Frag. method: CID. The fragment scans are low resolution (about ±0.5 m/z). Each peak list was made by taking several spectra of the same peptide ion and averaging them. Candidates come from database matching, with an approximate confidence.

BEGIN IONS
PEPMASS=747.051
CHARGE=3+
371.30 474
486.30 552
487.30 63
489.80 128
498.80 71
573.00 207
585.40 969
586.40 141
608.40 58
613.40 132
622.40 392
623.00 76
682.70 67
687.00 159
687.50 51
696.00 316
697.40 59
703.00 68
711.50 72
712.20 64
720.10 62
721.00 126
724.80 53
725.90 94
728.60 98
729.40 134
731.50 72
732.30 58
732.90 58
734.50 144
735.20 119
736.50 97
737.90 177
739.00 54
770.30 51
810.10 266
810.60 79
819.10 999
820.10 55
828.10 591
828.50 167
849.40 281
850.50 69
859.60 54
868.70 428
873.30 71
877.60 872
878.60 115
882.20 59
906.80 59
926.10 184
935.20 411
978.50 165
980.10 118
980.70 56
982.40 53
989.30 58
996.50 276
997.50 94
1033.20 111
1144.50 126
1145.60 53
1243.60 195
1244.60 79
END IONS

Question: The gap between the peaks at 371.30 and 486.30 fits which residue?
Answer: The interval measures 115.00 and matches aspartate (D), residue mass 115.03.

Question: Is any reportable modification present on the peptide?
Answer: No, nothing to report.

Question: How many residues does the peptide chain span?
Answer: It has 19 residues.

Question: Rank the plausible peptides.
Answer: DFDVTRPIEAVFTYVDPVR
Confidence: 99%

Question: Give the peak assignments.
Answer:
m/z 371.30: y3
m/z 486.30: y4
m/z 487.30: y4 iso1
m/z 498.80: y8^2+
m/z 573.00: b10^2+
m/z 585.40: y5
m/z 586.40: y5 iso1
m/z 613.40: b11-H2O^2+
m/z 622.40: b11^2+
m/z 687.00: b12-H2O^2+
m/z 696.00: b12^2+
m/z 731.50: y6-NH3
m/z 734.50: b6
m/z 819.10: b14-H2O^2+
m/z 828.10: b14^2+
m/z 849.40: y7
m/z 850.50: y7 iso1
m/z 868.70: b15-H2O^2+
m/z 877.60: b15^2+
m/z 882.20: y15^2+
m/z 926.10: b16-H2O^2+
m/z 935.20: b16^2+
m/z 978.50: y8-H2O
m/z 980.10: y17-H2O^2+
m/z 989.30: y17^2+
m/z 996.50: y8
m/z 997.50: y8 iso1
m/z 1033.20: b18^2+
m/z 1144.50: b10
m/z 1145.60: b10 iso1
m/z 1243.60: b11
m/z 1244.60: b11 iso1